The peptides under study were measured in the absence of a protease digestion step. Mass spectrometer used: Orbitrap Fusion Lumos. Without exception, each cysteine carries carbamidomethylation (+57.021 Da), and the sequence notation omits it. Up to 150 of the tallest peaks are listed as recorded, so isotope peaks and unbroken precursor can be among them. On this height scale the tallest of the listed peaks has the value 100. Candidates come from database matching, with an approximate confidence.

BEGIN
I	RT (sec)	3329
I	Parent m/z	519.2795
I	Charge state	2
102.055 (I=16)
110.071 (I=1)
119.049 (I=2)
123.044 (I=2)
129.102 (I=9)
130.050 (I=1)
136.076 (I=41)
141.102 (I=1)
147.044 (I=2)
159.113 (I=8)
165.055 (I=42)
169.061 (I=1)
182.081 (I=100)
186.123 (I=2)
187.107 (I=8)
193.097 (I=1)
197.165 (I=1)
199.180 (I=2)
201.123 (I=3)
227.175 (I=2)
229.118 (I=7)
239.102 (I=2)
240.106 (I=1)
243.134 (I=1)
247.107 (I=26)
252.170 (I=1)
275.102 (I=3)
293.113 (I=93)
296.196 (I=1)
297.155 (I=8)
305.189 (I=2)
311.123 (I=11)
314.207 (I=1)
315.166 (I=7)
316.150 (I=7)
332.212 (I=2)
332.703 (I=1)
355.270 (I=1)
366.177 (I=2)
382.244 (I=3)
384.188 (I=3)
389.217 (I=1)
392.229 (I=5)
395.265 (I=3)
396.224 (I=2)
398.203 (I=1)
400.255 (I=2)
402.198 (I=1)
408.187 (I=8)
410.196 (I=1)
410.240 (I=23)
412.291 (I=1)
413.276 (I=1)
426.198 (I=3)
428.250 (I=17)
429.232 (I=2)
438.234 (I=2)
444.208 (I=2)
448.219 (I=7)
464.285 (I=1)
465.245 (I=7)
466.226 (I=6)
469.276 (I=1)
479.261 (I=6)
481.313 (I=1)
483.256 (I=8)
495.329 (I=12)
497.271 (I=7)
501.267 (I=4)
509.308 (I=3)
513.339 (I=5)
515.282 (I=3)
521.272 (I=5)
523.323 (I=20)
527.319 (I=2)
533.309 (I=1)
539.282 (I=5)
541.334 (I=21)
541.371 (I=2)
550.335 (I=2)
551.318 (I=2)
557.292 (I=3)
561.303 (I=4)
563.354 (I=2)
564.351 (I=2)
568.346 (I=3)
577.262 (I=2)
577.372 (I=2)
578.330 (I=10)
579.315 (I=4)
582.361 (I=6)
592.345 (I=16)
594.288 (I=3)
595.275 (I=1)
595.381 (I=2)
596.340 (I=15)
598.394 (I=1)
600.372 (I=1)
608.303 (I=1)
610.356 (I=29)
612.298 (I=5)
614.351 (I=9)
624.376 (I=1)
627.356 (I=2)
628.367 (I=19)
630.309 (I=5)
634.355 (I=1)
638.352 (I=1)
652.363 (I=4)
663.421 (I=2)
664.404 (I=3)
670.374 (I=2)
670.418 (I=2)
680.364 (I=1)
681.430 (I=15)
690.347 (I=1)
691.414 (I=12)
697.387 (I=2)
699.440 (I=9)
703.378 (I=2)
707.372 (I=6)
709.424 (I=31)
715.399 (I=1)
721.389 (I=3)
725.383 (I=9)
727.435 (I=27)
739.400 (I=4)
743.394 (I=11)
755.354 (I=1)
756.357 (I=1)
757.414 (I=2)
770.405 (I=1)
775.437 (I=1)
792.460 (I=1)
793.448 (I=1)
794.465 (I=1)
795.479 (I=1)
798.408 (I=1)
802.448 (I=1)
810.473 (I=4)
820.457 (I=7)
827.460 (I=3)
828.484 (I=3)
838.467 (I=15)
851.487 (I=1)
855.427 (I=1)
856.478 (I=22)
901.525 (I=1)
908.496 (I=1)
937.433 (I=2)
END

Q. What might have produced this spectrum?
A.
#1 EGKLISVEY - 99%

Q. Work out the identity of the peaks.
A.
102.055	a_1
136.076	imm(Y)
159.113	int SV-CO
169.061	b_2-H2O
182.081	y_1
186.123	int GK
187.107	int SV
199.180	int LI-CO
201.123	int IS
227.175	int LI
229.118	int VE
293.113	y_2-H2O
296.196	int LIS-H2O
297.155	b_3-H2O
311.123	y_2
314.207	int LIS
315.166	b_3
316.150	int SVE
355.270	int KLI
400.255	a_4
410.196	y_3
410.240	b_4-H2O
412.291	int GKLI
413.276	int LISV
428.250	b_4
429.232	int ISVE
513.339	a_5
523.323	b_5-H2O
541.334	b_5
600.372	a_6
610.356	b_6-H2O
628.367	b_6
699.440	a_7
709.424	b_7-H2O
727.435	b_7
828.484	a_8
838.467	b_8-H2O
851.487	y_7
856.478	b_8

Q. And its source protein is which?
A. Sterile alpha motif domain-containing protein 9-like (SAMD9L, Q8IVG5, Homo sapiens), residues 1530 to 1538.

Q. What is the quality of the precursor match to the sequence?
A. The error is +0.4 ppm, given a calculated m/z of 519.2793.

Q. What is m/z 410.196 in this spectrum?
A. The ion y_3 gives the peak at m/z 410.196; it corresponds to the last 3 residues (VEY), charge 1+.